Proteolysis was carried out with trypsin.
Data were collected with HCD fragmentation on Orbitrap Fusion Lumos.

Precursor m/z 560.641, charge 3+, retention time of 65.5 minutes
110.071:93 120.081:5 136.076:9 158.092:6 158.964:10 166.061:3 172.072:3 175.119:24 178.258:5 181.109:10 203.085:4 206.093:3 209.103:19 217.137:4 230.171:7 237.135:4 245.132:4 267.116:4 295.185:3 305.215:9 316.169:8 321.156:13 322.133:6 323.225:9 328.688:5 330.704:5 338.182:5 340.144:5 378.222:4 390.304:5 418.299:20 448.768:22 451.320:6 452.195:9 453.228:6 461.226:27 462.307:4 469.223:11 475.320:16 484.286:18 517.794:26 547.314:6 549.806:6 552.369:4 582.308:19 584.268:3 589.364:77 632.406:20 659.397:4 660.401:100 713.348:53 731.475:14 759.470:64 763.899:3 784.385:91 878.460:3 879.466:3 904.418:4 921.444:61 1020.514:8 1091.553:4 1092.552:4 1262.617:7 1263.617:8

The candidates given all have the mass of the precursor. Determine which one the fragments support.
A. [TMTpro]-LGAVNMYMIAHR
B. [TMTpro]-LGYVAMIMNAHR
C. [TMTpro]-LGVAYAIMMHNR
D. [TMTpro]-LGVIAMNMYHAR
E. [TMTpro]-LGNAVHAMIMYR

Pick E, [TMTpro]-LGNAVHAMIMYR. The b and y ion matches total 7 for A, 4 for B, 4 for C, 4 for D and 19 for E.

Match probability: 0.99
Fragment assignments: imm. H at 110.071; imm. Y at 136.076; y1-17 at 158.092; int. GN at 172.072; y1 at 175.119; int. HA-28 at 181.109; int. AM at 203.085; int. HA at 209.103; int. MI-28 at 217.137; int. VH at 237.135; int. MI at 245.132; cleaved tag at 305.215; int. AMI at 316.169; y2-17 at 321.156; y2 at 338.182; int. HAM at 340.144; a1 at 390.304; b1 at 418.299; b6(2+) at 448.768; y3-17 at 452.195; int. HAMI at 453.228; y7(2+) at 461.226; y3 at 469.223; b2 at 475.320; b7(2+) at 484.286; b8(2+) at 549.806; y4 at 582.308; b3 at 589.364; a4 at 632.406; b4 at 660.401; y5 at 713.348; a5 at 731.475; b5 at 759.470; y6 at 784.385; y7-17 at 904.418; y7 at 921.444; y8 at 1020.514; y9 at 1091.553; y9 13C at 1092.552; y11 at 1262.617; y11 13C at 1263.617